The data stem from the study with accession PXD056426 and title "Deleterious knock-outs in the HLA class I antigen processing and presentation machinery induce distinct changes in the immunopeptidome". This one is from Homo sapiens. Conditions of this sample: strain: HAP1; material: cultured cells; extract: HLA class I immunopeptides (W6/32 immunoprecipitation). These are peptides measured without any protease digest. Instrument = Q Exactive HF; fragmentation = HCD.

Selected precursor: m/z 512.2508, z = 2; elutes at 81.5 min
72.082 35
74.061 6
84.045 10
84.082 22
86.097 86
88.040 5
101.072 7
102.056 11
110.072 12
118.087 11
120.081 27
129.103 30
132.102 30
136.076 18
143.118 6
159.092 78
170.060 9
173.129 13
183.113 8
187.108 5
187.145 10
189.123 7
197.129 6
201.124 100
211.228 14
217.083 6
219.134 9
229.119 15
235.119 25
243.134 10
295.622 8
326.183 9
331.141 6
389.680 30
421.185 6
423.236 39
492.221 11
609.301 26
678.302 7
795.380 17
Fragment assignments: y1 +V (118.09), y2 +A (189.12), y3 +H (326.18), y4 +P (423.24), y6 +GE (609.30), y7 +W (795.38), b2 +DL (229.12), a1 (88.04), a2 (201.12), int(PH) (235.12), int(GEPH) (421.19), immonium V (72.08), immonium E-H2O (84.05), immonium L/I (86.10), immonium E (102.06), immonium H (110.07), immonium W (159.09)
Best match: DLWGEPHAV
Probability correct: 0.99
Other contenders: nothing close
Modified residues: none
Chemical formula: C47H66N12O14
Precursor mass error: +4.8 ppm
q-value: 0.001
Protein match: Paladin (PALD1, Q9ULE6)
Position in protein: 231-239
Species: Homo sapiens
Precursor neutral mass: 1022.487 Da
Order taken from the database: D1-L2, G4-E5